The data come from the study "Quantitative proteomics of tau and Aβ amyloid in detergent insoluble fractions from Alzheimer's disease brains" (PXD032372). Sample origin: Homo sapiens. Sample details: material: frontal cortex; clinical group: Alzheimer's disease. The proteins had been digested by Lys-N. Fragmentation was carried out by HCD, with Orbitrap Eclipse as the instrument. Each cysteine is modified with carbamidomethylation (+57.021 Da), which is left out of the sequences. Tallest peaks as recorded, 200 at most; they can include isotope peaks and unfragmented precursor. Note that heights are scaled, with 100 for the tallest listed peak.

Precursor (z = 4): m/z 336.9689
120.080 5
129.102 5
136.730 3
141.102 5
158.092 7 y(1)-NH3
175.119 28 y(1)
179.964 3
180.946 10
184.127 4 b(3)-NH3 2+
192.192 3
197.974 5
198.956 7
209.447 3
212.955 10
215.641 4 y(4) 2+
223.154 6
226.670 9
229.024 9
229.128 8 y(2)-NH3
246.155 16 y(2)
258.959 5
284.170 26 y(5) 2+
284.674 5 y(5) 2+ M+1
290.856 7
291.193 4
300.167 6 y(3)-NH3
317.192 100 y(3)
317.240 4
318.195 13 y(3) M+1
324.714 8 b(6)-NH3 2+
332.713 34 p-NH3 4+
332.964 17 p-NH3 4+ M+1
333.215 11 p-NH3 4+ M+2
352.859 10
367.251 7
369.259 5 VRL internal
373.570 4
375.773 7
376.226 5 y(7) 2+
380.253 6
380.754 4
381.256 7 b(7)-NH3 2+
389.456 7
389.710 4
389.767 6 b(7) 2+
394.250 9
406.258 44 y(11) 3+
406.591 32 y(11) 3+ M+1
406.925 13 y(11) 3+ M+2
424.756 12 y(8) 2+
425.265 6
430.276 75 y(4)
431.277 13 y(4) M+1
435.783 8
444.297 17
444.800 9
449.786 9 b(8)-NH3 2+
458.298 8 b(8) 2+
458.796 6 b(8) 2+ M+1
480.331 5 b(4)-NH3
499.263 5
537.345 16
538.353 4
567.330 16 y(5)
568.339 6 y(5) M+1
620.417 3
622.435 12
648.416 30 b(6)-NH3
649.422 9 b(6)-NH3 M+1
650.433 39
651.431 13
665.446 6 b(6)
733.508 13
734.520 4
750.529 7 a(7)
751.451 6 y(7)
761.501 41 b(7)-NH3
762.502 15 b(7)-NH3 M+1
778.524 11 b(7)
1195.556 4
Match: KVRLPALHIAAR
Probability: 99%
PTMs: none
Chemical formula: C61H109N21O13
Calculated mass: 1343.8514 Da
Mass error: -3.6 ppm
Matched intensity: 68%
Bond coverage: 9 of 11
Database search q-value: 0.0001
Precursor neutral mass: 1343.846 Da
Residues the ladder does not order: V2-L4